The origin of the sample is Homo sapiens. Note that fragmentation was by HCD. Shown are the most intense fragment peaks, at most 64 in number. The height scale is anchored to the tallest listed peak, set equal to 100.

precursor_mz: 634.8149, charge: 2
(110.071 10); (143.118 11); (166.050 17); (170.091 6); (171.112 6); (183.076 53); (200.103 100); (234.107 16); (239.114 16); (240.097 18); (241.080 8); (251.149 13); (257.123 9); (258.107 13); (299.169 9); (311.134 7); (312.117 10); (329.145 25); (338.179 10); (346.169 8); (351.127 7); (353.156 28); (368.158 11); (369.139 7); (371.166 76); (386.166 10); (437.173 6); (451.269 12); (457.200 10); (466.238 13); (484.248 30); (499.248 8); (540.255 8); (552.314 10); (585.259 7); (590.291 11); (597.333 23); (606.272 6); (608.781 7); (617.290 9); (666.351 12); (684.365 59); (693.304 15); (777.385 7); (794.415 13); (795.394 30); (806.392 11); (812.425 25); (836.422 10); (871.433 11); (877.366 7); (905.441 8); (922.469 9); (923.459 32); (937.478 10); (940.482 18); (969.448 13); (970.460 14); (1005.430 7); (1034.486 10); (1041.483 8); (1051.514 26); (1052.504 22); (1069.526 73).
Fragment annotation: 110.071 [H immonium]; 183.076 [b(2)-NH3+]; 200.103 [b(2)+]; 234.107 [y(2)+]; 239.114 [int. HT]; 240.097 [int. QE-H2O]; 251.149 [int. IH]; 257.123 [int. QQ]; 258.107 [int. QE]; 299.169 [y(5)++]; 311.134 [b(3)-H2O+]; 312.117 [b(3)-NH3+]; 329.145 [b(3)+]; 353.156 [y(3)-H2O+]; 368.158 [int. QEQ-H2O]; 371.166 [y(3)+]; 386.166 [int. QEQ]; 457.200 [b(4)+]; 466.238 [y(4)-H2O+]; 484.248 [y(4)+]; 585.259 [b(5)+]; 590.291 [y(10)-H2O++]; 597.333 [y(5)+]; 666.351 [y(6)-H2O+]; 684.365 [y(6)+]; 794.415 [y(7)-H2O+]; 795.394 [y(7)-NH3+]; 812.425 [y(7)+]; 922.469 [y(8)-H2O+]; 923.459 [y(8)-NH3+]; 940.482 [y(8)+]; 1051.514 [y(9)-H2O+]; 1052.504 [y(9)-NH3+]; 1069.526 [y(9)+]
Assignment: AQEQQSLIHTN
Confidence: 0.99
PTMs: none; Molecular formula: C52H85N17O20; Calculated monoisotopic mass: 1267.6157 Da; Bonds covered: 8 of 10; Source protein: Multimerin-1 (MMRN1, Q13201); Taxon: Homo sapiens; Precursor neutral mass: 1267.615 Da